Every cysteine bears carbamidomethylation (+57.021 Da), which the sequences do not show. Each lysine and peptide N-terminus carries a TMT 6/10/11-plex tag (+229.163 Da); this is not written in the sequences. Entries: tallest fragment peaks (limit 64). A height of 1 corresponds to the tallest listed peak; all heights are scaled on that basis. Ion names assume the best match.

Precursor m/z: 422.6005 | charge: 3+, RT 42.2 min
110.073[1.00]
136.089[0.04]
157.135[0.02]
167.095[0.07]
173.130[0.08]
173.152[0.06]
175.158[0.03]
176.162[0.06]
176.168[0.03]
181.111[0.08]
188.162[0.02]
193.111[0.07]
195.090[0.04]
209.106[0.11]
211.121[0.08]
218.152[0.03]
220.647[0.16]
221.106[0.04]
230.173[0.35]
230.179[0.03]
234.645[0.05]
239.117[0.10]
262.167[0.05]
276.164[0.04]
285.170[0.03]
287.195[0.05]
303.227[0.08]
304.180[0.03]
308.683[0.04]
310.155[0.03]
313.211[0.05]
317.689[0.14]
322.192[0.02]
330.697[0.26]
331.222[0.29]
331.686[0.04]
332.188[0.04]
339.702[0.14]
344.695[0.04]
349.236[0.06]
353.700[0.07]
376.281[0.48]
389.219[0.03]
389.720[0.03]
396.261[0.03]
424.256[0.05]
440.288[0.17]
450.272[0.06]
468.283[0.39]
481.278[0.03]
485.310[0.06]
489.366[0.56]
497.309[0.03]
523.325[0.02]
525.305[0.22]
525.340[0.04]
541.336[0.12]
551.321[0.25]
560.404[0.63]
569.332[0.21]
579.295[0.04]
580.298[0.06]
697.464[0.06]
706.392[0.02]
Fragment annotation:
y1 376.281
y2 489.366
y3 560.404
y4 697.464
y4++ 349.236
b1 331.222
b2 468.283
b2++ 234.645
b3 569.332
b3++ 285.170
b4 706.392
b4++ 353.700
b5++ 389.219
b2-H2O 450.272
b3-H2O 551.321
b3-H2O++ 276.164
b4-H2O++ 344.695
a1 303.227
a2 440.288
a3 541.336
internal HA-CO 181.111
internal HA 209.106
internal HT-CO 211.121
internal HT-H2O 221.106
internal HT 239.117
internal THA 310.155
internal HAL 322.192
immonium H 110.073
intact tag 230.173
Suggested sequence: THTHALK
Estimated confidence: 99%
Modifications: only the fixed ones; Share of listed intensity explained: 72%; Bond coverage: 6 of 6; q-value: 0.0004; Taxon: Desulfitobacterium hafniense; Measured neutral mass: 1264.780 Da; Order not shown by the fragments: none

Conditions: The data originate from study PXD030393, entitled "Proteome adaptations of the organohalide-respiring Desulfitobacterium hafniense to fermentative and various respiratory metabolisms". In terms of species, the sample is from Desulfitobacterium hafniense DCB-2. Recorded for this sample: strain: DCB-2; material: cells; extract: OFF-Gel peptide fraction; fraction: 12. The digest was prepared with trypsin. The instrument in this experiment was Orbitrap Fusion Lumos; ions were fragmented by HCD.